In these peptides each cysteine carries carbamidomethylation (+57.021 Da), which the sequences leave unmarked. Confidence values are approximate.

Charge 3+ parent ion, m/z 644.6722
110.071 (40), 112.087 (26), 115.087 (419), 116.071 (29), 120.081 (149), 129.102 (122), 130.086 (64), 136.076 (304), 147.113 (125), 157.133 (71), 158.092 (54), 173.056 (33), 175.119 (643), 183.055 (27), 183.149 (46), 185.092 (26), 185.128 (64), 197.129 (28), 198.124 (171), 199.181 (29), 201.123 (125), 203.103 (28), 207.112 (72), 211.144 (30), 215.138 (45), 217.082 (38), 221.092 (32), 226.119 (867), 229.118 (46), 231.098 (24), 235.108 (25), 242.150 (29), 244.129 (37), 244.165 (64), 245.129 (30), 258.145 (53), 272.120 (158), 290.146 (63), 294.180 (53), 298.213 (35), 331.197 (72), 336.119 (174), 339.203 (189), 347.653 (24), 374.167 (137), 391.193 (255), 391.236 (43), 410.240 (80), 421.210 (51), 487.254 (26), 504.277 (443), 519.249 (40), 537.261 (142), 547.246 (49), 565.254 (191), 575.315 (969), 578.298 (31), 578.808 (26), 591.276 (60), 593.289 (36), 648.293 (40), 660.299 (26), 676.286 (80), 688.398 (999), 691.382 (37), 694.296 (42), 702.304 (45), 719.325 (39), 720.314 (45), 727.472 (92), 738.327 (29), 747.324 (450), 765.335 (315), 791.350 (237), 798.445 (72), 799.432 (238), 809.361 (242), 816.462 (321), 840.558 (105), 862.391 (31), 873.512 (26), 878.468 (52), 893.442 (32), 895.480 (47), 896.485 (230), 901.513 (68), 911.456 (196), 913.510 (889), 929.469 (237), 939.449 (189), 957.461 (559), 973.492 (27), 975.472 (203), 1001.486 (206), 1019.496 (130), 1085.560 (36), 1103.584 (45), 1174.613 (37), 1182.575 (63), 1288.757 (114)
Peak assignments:
m/z 175.119: y1
m/z 290.146: y2
m/z 391.193: y3
m/z 504.277: y4
m/z 575.315: y5
m/z 688.398: y6
m/z 816.462: y7
m/z 913.510: y8
m/z 173.056: b2
m/z 738.327: b7
m/z 809.361: b8
m/z 1019.496: b10
m/z 158.092: y1-NH3
m/z 374.167: y3-NH3
m/z 487.254: y4-NH3
m/z 798.445: y7-H2O
m/z 799.432: y7-NH3
m/z 896.485: y8-NH3
m/z 720.314: b7-H2O
m/z 791.350: b8-H2O
m/z 1001.486: b10-H2O
m/z 244.129: a3
m/z 157.133: LA-CO internal
m/z 183.149: PL-CO internal
m/z 185.128: LA internal
m/z 197.129: LT-H2O internal
m/z 198.124: PQ-CO internal
m/z 201.123: TV internal
m/z 211.144: PL internal
m/z 215.138: LT internal
m/z 217.082: TD internal
m/z 226.119: PQ internal
m/z 242.150: QL internal
m/z 298.213: LAI internal
m/z 339.203: LPQ internal
m/z 410.240: PQLA internal
m/z 112.087: imm(R-NH3)
Peptide candidates:
  DGVLTVEAPLPQLAITDR with an aluminium ion in place of three protons (+23.958 Da); the site is not settled: high

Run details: The study covers Spodoptera frugiperda and Trichoplusia ni. Conditions of this sample: strain: Sf21; material: cells; extract: tryptic peptides, high pH reversed-phase prefractionated; method: MaxQuant Andromeda peak list, HCD FTMS. The digesting enzyme was trypsin. Fragments with a clear isotope pattern were recalculated as singly charged ions.